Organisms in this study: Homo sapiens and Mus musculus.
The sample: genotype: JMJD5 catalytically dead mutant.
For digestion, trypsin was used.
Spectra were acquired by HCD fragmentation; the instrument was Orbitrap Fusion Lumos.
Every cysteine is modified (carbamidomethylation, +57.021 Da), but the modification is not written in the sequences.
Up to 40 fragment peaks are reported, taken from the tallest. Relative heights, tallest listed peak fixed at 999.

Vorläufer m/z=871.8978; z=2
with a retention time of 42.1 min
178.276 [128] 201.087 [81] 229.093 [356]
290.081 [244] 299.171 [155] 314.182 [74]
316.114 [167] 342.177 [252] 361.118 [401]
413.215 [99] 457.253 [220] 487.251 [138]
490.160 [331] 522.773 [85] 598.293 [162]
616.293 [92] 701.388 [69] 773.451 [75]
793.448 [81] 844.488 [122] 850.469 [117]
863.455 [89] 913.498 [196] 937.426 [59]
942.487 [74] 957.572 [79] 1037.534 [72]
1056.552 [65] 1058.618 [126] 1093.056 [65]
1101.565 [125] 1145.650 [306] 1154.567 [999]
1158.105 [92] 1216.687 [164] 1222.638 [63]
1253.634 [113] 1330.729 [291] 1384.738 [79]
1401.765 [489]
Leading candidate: [+43.0058]-MDAEVPDVNIEGPDAK
Match confidence: low
Other candidates: -
Neutral mass: 1741.781 Da
Ion assignments: [(487.251, "y5"), (616.293, "y6"), (942.487, "y9"), (1154.567, "y11"), (1253.634, "y12"), (290.081, "b2"), (361.118, "b3"), (490.160, "b4"), (316.114, "internal-DAE")]